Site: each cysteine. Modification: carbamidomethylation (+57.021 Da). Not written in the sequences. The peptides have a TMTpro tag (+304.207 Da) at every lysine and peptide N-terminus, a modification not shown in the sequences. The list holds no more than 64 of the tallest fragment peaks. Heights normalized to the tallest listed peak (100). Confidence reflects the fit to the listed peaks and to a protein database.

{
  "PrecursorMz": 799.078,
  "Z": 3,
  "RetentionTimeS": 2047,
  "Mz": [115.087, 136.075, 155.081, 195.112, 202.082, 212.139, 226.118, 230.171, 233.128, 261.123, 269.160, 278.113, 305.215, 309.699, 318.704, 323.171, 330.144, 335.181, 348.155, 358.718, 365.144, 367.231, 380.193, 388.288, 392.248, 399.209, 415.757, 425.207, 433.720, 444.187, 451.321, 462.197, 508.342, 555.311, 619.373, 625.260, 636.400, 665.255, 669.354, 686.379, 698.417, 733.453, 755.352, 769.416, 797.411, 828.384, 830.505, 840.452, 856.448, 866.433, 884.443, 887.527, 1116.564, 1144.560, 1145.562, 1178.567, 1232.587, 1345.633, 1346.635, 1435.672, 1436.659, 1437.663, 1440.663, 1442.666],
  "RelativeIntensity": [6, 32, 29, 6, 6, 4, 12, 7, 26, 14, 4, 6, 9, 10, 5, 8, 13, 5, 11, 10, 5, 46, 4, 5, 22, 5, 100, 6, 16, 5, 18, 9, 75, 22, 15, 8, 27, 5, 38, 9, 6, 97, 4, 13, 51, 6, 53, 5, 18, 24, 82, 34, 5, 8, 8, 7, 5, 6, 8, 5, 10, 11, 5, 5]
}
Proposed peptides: {"SYNQSPYSNYGPPQGK": "very high"}
PTMs: only the fixed ones | Elemental formula: C95[13C]14H161N23[15N]4O33 | Explained intensity: 86% | Taxon: Homo sapiens | Measured neutral mass: 2394.212 Da | Order not fixed by the main ion series: P6-Y7, S8-N9
Peak labels:
- imm Y, 136.075
- internal-GP, 155.081
- internal-PP, 195.112
- internal-SN, 202.082
- internal-PQ, 226.118
- internal-PY-CO, 233.128
- internal-PY, 261.123
- internal-YN, 278.113
- cleaved tag, 305.215
- y3^2, 318.704
- internal-PPQ, 323.171
- internal-SPY-H2O, 330.144
- internal-SPY, 348.155
- y4-NH3^2, 358.718
- internal-YSN, 365.144
- y4^2, 367.231
- internal-GPPQ, 380.193
- b1, 392.248
- y5^2, 415.757
- y1, 451.321
- internal-PYSN, 462.197
- y2, 508.342
- b2, 555.311
- y3-NH3, 619.373
- internal-PYSNY, 625.260
- y3, 636.400
- b3, 669.354
- y4, 733.453
- a4, 769.416
- b4, 797.411
- y5, 830.505
- a5, 856.448
- b5-H2O, 866.433
- b5, 884.443
- y6, 887.527
- a7, 1116.564
- b7, 1144.560
- b7+i, 1145.562
- b9, 1345.633
- b9+i, 1346.635

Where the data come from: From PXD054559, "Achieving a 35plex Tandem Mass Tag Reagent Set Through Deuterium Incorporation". organism=Homo sapiens. Cleaved with trypsin. Dissociation method: HCD.